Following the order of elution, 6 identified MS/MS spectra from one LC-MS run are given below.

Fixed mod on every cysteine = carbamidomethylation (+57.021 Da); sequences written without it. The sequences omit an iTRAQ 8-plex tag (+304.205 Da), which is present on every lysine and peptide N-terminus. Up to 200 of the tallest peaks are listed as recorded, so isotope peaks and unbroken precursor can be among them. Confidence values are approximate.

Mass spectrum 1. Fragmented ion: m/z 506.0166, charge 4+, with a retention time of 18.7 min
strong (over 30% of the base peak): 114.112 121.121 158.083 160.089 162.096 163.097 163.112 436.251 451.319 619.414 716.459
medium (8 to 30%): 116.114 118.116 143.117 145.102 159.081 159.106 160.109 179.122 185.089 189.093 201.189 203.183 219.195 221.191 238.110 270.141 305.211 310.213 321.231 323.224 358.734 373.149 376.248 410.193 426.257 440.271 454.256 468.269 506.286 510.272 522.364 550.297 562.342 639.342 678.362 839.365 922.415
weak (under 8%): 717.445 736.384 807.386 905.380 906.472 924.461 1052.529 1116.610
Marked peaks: reporter ion (121.121), reporter ion (114.112), y3 (619.414), y1 (451.319), y4 (716.459), b1 (436.251), reporter ion (116.114), reporter ion (118.116), y2 (522.364), b2 (550.297), b3 (678.362), y3^2+ (310.213), cleaved tag (305.211), y4^2+ (358.734), b5 (922.415), b4 (807.386), y12^2+ (736.384), b5-NH3 (905.380)
Peptide call: MNQEDPASGAPPAK
Certainty: 0.99
Other possibilities: -

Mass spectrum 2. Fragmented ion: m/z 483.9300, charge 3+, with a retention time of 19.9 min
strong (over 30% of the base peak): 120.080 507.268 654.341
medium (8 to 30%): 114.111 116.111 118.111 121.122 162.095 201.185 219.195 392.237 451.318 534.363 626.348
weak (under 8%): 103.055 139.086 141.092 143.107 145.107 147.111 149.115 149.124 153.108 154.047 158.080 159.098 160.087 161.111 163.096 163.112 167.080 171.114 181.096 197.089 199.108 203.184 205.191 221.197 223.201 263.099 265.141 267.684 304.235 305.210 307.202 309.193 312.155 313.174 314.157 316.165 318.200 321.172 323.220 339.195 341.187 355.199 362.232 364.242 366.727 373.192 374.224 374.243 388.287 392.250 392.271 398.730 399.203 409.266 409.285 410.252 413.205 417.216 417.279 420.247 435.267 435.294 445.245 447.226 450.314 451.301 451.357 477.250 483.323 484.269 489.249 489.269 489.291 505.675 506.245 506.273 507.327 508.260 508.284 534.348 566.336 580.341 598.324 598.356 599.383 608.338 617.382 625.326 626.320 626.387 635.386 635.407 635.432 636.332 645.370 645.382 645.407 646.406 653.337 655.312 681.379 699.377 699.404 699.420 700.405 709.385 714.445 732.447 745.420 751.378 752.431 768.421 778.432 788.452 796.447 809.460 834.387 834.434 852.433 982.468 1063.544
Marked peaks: b2 (507.268), b3 (654.341), reporter ion (121.122), reporter ion (118.111), reporter ion (114.111), reporter ion (116.111), y1 (451.318), a3 (626.348), y2 (598.356), cleaved tag (305.210), y3-CH4SO (635.407), b2-H2O (489.269), b1 (392.250), b5-H2O (834.434), b3-H2O (636.332), y4^2+ (398.730), y4 (796.447), y3 (699.404), y3-H2O (681.379), y4-H2O (778.432), y2-H2O (580.341), b5 (852.433), b4 (751.378)
Peptide call: SDFPTM(ox)K
Certainty: 0.99
Other possibilities: -

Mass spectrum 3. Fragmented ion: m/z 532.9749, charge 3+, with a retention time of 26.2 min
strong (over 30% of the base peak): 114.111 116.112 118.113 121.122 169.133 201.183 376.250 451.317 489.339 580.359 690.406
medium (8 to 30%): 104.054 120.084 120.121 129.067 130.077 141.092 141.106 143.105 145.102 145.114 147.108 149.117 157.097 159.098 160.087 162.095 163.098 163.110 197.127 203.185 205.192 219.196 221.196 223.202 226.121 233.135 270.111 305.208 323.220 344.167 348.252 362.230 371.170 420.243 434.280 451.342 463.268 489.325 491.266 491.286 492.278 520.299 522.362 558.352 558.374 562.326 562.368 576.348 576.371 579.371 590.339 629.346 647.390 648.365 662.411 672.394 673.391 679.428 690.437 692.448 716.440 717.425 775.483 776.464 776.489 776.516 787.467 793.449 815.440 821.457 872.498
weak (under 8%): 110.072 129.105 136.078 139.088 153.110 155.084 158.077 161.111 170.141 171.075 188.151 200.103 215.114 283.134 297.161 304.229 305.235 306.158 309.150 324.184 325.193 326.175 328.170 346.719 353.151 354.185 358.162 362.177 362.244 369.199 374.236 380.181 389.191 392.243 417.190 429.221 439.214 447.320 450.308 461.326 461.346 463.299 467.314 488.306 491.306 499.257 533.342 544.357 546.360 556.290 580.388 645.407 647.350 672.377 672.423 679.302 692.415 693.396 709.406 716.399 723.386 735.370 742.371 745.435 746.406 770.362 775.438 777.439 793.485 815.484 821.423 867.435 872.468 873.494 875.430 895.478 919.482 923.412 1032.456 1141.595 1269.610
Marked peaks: b1 (376.250), b4 (690.406), reporter ion (121.122), reporter ion (116.112), reporter ion (114.111), y1 (451.317), reporter ion (118.113), y2 (580.359), b2 (489.339), b3-H2O (558.352), y3 (679.428), b5 (821.457), b3 (576.371), y4 (776.489), y3-NH3 (662.411), M immonium (104.054), b4-NH3 (673.391), a1 (348.252), b4-H2O (672.394), reporter ion (120.121), a2 (461.346), internal MPV (328.170)
Peptide call: AISNMPVEK
Certainty: 0.99
Other possibilities: -

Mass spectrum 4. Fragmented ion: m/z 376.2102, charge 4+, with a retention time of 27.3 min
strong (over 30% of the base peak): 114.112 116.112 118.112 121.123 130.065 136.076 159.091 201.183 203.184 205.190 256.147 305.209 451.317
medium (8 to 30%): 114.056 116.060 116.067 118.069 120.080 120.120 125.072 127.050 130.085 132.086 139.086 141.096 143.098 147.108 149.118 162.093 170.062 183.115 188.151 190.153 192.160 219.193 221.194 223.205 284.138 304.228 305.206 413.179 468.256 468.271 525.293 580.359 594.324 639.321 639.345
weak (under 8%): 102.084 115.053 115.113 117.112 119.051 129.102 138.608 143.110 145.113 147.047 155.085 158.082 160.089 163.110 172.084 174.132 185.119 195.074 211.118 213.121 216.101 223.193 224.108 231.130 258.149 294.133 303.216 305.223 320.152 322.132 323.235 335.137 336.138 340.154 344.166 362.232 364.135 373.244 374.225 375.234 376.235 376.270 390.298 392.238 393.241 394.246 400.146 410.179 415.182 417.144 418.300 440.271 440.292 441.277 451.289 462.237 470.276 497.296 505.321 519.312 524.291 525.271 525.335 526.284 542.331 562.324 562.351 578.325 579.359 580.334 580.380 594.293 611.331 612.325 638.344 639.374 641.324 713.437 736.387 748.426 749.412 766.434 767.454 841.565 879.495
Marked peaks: reporter ion (121.123), reporter ion (118.112), cleaved tag (305.209), Y immonium (136.076), reporter ion (116.112), y1 (451.317), W immonium (159.091), reporter ion (114.112), b1 (468.271), b2 (525.293), b3 (639.345), internal PWE (413.179), y2 (580.359), reporter ion (120.120), a1 (440.271), y2-H2O (562.351), reporter ion (115.113), a3 (611.331), a1 isotope (441.277), a2 (497.296), y3 (766.434), reporter ion (117.112), b4 (736.387), y3-NH3 (749.412), y3-H2O (748.426)
Peptide call: YGNPWEK
Certainty: 0.99
Other possibilities: -

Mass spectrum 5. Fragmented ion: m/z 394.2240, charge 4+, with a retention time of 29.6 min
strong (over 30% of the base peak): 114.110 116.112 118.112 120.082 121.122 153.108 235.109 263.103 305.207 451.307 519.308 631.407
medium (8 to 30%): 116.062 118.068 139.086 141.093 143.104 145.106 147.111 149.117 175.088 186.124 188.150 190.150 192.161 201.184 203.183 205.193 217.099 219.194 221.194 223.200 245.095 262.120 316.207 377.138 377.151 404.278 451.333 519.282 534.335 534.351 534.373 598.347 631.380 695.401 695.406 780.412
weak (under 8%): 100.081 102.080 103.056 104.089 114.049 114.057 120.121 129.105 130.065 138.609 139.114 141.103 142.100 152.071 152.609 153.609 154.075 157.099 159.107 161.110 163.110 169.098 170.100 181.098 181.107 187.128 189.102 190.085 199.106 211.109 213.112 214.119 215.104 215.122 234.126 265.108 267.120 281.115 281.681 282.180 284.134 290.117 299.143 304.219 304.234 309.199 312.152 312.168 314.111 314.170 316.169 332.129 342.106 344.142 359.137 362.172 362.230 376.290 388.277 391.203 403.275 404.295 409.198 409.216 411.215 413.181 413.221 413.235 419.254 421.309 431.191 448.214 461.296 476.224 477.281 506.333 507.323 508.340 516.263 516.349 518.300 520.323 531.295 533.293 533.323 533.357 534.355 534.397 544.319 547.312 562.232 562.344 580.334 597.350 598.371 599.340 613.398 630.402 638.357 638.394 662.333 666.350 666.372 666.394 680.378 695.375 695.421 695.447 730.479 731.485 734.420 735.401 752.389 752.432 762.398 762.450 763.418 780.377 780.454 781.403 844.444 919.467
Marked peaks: reporter ion (121.122), reporter ion (118.112), reporter ion (114.110), reporter ion (116.112), b2 (519.308), y3-CH4SO (631.407), y1 (451.307), y2-CH4SO (534.351), b1 (404.278), y3 (695.406), b4 (780.412), y2 (598.347), b3 (666.372), a1 (376.290), reporter ion (120.121), b4-H2O (762.398)
Peptide call: VDFNVPM(ox)K
Certainty: 0.90
Other possibilities: -

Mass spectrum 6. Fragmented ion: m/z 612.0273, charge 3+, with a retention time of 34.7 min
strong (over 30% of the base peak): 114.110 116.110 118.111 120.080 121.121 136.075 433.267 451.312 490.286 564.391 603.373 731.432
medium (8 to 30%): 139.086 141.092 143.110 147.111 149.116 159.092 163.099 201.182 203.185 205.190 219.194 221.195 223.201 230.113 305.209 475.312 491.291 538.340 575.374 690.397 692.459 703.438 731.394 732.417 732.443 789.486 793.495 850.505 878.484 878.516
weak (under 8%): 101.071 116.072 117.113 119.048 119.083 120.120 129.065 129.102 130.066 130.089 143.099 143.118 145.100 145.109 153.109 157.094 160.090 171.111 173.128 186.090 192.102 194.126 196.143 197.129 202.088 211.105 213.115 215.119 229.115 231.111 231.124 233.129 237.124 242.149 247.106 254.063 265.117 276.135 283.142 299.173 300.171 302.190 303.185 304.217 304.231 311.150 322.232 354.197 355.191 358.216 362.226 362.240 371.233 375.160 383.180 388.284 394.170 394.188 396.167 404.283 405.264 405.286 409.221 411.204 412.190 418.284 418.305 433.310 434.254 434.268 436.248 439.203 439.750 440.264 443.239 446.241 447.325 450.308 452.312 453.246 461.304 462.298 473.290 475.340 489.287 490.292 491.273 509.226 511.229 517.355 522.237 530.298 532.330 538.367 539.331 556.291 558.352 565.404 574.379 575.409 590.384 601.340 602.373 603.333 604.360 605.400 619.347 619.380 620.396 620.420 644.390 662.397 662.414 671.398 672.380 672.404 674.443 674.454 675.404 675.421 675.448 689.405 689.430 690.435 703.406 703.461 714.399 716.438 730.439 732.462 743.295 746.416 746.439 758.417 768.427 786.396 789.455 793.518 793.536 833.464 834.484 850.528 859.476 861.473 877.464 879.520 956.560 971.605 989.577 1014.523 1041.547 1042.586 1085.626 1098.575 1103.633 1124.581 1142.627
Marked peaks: b4 (731.432), y1 (451.312), b3 (603.373), Y immonium (136.075), reporter ion (121.121), reporter ion (118.111), b1 (433.267), reporter ion (114.110), y2 (564.391), reporter ion (116.110), a3 (575.374), b5 (878.516), cleaved tag (305.209), a5 (850.505), a4 (703.438), y3 (692.459), y3-NH3 (675.421), Q immonium (101.071), b6 (1041.547), y4 (793.518), b5 isotope (879.520), b7-H2O (1124.581), y1 isotope (452.312), reporter ion (117.113), b2 (490.292), reporter ion (120.120), internal GIQ (299.173), y3-H2O (674.443), b7 (1142.627), b4-NH3 (714.399), a2 (462.298), y5 (956.560), y6 (1103.633), b5-NH3 (861.473), y6-H2O (1085.626), internal GIQF (446.241), b1 isotope (434.268)
Peptide call: QGIQFYTQLK
Certainty: 0.99
Other possibilities: -

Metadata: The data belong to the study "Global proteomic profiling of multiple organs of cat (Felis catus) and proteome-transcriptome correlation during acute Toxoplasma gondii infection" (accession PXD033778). Derived from Felis catus. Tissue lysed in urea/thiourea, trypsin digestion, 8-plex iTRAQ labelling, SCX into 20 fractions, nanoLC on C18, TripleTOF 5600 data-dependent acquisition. Recorded for this sample: time: 7 days post-infection. Proteolytic enzyme: trypsin. The instrument was TripleTOF 5600.